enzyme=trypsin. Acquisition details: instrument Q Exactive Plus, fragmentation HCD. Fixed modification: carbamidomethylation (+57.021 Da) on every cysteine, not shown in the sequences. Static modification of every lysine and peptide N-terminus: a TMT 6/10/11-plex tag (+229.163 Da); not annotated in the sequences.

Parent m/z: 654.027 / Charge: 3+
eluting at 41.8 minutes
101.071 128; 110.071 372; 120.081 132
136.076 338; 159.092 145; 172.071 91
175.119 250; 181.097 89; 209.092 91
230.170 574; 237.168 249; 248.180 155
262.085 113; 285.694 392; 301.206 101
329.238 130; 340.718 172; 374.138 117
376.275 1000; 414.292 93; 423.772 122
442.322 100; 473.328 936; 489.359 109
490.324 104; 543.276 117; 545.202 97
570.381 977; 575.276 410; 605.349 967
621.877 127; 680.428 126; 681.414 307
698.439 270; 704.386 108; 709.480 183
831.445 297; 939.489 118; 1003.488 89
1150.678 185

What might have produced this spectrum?
FLDPEM[Oxidation]NGIQPPK - 0.99

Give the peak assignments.
101.071 Imm-Q | 120.081 Imm-F | 172.071 int. NG | 230.170 cleaved tag | 237.168 y2²⁺ | 262.085 int. M[Oxidation]N | 285.694 y3²⁺ | 374.138 int. PEM[Oxidation] | 376.275 y1 | 473.328 y2 | 490.324 b2 | 545.202 int. PEM[Oxidation]NG | 570.381 y3 | 605.349 b3 | 680.428 y4-H2O | 681.414 y4-NH3 | 698.439 y4 | 831.445 b5

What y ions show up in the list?
y1, y2, y3 and y4.